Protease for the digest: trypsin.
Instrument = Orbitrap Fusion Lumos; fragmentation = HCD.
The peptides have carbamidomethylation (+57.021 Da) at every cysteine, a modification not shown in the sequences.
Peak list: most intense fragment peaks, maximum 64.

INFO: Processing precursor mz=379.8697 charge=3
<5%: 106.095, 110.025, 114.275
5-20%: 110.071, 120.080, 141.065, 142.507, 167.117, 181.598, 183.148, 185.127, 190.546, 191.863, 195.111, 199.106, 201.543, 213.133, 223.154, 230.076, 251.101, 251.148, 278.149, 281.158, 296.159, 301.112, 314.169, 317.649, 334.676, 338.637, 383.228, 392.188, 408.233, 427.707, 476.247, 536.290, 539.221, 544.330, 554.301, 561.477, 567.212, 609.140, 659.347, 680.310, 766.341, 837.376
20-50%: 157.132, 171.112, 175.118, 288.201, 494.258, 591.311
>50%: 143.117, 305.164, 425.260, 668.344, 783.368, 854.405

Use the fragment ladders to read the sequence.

A precursor at m/z 379.8697 with charge 3+ means a neutral mass of 1136.587 Da.

The y-ion series, read from the C-terminus, with a start of 19.018 (water plus a proton):
y1 175.118: +156.100 = R
y2 288.201: +113.083 = L/I
y3 425.260: +137.059 = H
y4 554.301: +129.041 = E
y5 668.344: +114.043 = N
y6 783.368: +115.024 = D
y7 854.405: +71.037 = A
Whole peptide (MH+) minus the last y ion: 283.19 = residues not identified by this step

What the steps support is [gap 283.19]ADNEHLR; they leave the rest open. Read L as L or I.

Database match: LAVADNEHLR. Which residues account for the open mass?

- LAV: calculated 283.190, observed 283.19
The whole peptide comes to 1136.594 Da, against 1136.587 measured.

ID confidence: confident
Identified fragments: 110.071 imm(H), 143.117 int AV-28, 157.132 a2, 167.117 b2-18, 171.112 int AV, 175.118 y1, 185.127 b2, 213.133 y3^2, 223.154 int HL-28, 230.076 int DN, 251.148 int HL, 288.201 y2, 301.112 int ADN, 334.676 y5^2, 392.188 y6^2, 408.233 y3-17, 425.260 y3, 427.707 y7^2, 536.290 y4-18, 554.301 y4, 668.344 y5, 766.341 y6-17, 783.368 y6, 837.376 y7-17, 854.405 y7